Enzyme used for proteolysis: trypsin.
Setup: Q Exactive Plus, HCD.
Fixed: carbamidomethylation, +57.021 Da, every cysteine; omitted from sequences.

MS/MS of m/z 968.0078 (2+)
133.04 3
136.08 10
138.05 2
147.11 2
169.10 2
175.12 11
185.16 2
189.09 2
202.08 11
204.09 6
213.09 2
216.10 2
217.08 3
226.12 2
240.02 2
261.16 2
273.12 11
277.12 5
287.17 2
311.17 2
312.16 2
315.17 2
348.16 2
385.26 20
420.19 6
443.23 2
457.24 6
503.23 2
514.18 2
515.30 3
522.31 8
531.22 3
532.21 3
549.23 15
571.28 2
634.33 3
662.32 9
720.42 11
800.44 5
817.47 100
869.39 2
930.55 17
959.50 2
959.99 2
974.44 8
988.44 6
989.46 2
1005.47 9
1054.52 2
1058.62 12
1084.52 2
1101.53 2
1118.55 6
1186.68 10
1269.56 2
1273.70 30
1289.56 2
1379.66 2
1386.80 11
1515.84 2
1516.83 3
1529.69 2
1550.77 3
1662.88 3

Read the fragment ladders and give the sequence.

Precursor m/z = 968.0078, charge = 2+, neutral mass = 1934.001 Da.

y ladder, starting at 19.018 for water plus a proton, read from the C-terminus:
y1 175.12: +156.10 = R
y3 385.26: +210.14 = a gap, perhaps L/I + P
y4 522.31: +137.05 = H
y6 720.42: +198.11 = a gap, perhaps P + T
y7 817.47: +97.05 = P
y8 930.55: +113.08 = L/I
y9 1058.62: +128.07 = Q
y10 1186.68: +128.06 = Q
y11 1273.70: +87.02 = S
y12 1386.80: +113.10 = L/I
y13 1515.84: +129.04 = E
Step from the final y ion to the whole peptide (MH+): 419.17 = an unread stretch

b series from the N-terminal end, starting value H+ (1.007):
b2 202.08: +201.07 = a gap, perhaps N + S
b3 273.12: +71.04 = A
b4 420.19: +147.07 = F
b5 549.23: +129.04 = E
b6 662.32: +113.09 = L/I
b ion 1005.47: +343.15 = an unread stretch
b ion 1118.55: +113.08 = L/I
b ion 1550.77: +432.22 = an unread stretch
From the final b ion to the full peptide (MH+, water subtracted): 366.23 = an unread stretch

What the steps support is <201.07>AFELSQQLP<198.11>H<210.14>R; they leave the rest open. Mass does not tell L from I, so L stands for either.

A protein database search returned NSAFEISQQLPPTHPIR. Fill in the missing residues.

- NS: calculated 201.075, observed 201.07
- PT: calculated 198.100, observed 198.11
- PI: calculated 210.137, observed 210.14
The peptide's calculated mass is 1934.001 Da.

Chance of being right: 0.99
Identified fragments:
* 175.12 = y1
* 385.26 = y3
* 522.31 = y4
* 720.42 = y6
* 817.47 = y7
* 930.55 = y8
* 1058.62 = y9
* 1186.68 = y10
* 1273.70 = y11
* 1386.80 = y12
* 1515.84 = y13
* 1662.88 = y14
* 202.08 = b2
* 273.12 = b3
* 420.19 = b4
* 549.23 = b5
* 662.32 = b6
* 1005.47 = b9
* 1118.55 = b10
* 1550.77 = b14
* 800.44 = y7-NH3
* 531.22 = b5-H2O
* 532.21 = b5-NH3
* 988.44 = b9-NH3
* 1101.53 = b10-NH3
* 959.50 = precursor-NH3++
* 216.10 = int SQ
* 277.12 = int FE
* 348.16 = int AFE
* 457.24 = int ISQQ
* 1516.83 = y13 isotope